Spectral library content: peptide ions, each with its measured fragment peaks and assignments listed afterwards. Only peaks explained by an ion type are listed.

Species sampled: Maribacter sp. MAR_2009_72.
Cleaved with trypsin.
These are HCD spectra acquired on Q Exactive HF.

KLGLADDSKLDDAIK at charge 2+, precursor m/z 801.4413
add_peak(129.102, 999) [y1-H2O]
add_peak(130.086, 226) [y1-NH3]
add_peak(147.112, 558) [y1]
add_peak(224.175, 113) [b2-H2O]
add_peak(242.187, 156) [b2]
add_peak(260.195, 167) [y2]
add_peak(299.207, 85) [b3]
add_peak(331.234, 417) [y3]
add_peak(384.298, 100) [a4]
add_peak(412.290, 217) [b4]
add_peak(446.259, 480) [y4]
add_peak(483.331, 117) [b5]
add_peak(561.288, 141) [y5]
add_peak(578.812, 201) [b11(2+)]
add_peak(595.796, 149) [y11(2+)]
add_peak(598.358, 248) [b6]
add_peak(636.327, 125) [b12(2+)]
add_peak(662.842, 134) [b13-H2O(2+)]
add_peak(671.840, 366) [b13(2+)]
add_peak(674.373, 162) [y6]
add_peak(680.850, 644) [y13(2+)]
add_peak(713.383, 336) [b7]
add_peak(728.389, 432) [b14(2+)]
add_peak(737.389, 543) [y14(2+)]
add_peak(792.436, 393) [p-H2O(2+)]
add_peak(792.934, 507) [p-NH3(2+)]
add_peak(889.497, 316) [y8]
add_peak(928.508, 165) [b9]
add_peak(1004.523, 320) [y9]
add_peak(1041.598, 110) [b10]
add_peak(1119.549, 346) [y10]
add_peak(1156.626, 342) [b11]
add_peak(1190.584, 748) [y11]
add_peak(1271.643, 340) [b12]
add_peak(1303.650, 122) [y12]
add_peak(1342.689, 205) [b13]
add_peak(1360.694, 545) [y13]
add_peak(1455.758, 220) [b14]
add_peak(1473.785, 293) [y14]
Confidence: very strong